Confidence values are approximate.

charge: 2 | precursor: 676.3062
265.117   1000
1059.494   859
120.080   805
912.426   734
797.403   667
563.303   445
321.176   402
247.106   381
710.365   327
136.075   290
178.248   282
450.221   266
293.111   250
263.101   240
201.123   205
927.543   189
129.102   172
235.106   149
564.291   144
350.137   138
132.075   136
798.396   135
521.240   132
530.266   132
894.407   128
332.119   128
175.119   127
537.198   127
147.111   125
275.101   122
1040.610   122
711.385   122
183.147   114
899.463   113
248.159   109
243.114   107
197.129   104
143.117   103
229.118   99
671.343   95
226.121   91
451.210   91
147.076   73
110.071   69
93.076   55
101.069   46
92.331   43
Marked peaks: 147.111 (y1 +K), 321.176 (y3 +SS), 450.221 (y4 +E), 563.303 (y5 +L), 710.365 (y6 +F), 797.403 (y7 +S), 912.426 (y8 +D), 1059.494 (y9 +F), 293.111 (b2 +EY), 129.102 (y1-H2O), 894.407 (y8-H2O), 521.240 (y9-H2O 2+), 275.101 (b2-H2O), 537.198 (b4-H2O), 265.117 (a2), 235.106 (SF internal), 263.101 (FD internal), 120.080 (immonium F), 136.075 (immonium Y)
What it could be:
1) EYFDSFLESSK [near certain]
Elemental formula: C62H86N12O22
Monoisotopic mass: 1350.5980 Da
Matched intensity: 67%
Bonds covered: 8 of 10
Neutral mass: 1350.598 Da
Stretches of unproven order: E1-Y2

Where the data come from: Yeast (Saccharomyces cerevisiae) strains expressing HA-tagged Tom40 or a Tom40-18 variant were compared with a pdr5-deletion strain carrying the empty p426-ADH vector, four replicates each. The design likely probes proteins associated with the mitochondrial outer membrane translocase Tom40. Recorded for this sample: organism: Saccharomyces cerevisiae. Digestion enzyme: trypsin. Fragmentation mode: HCD.